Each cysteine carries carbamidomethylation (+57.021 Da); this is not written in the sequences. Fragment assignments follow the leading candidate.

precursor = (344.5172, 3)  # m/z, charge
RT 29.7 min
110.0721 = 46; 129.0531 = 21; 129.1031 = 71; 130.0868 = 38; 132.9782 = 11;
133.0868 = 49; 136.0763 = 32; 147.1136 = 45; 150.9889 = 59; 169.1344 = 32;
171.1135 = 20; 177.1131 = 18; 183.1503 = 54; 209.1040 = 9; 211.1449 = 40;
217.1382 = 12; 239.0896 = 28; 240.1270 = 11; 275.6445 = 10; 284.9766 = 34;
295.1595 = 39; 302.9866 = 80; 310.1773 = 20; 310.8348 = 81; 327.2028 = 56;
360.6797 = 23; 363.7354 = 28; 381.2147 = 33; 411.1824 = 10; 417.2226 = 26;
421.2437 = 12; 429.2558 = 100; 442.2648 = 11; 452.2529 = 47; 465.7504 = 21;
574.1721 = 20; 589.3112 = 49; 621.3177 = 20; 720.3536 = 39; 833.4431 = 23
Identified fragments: {"147.1136": "y1", "310.1773": "y2", "381.2147": "y3", "452.2529": "y4", "589.3112": "y5", "295.1595": "y5++", "720.3536": "y6", "360.6797": "y6++", "833.4431": "y7", "417.2226": "y7++", "465.7504": "y8++", "310.8348": "y8+++", "129.1031": "y1-H2O", "130.0868": "y1-NH3", "171.1135": "a2", "411.1824": "internal MHAA", "621.3177": "internal PLMHAA", "110.0721": "immonium H", "136.0763": "immonium Y"}
Candidates, best first:
1. TPLMHAAYK (confidence 0.99)
PTMs: none
Explained intensity: 50%
Backbone bonds with an ion: 8 of 8
Protein: Ankyrin repeat and MYND domain-containing protein 2 (ANKMY2, Q8IV38)
Position in protein: 48-56
Protein's organism: Homo sapiens
Stretches of unproven order: none

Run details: organism=Homo sapiens. Acquired with HCD fragmentation.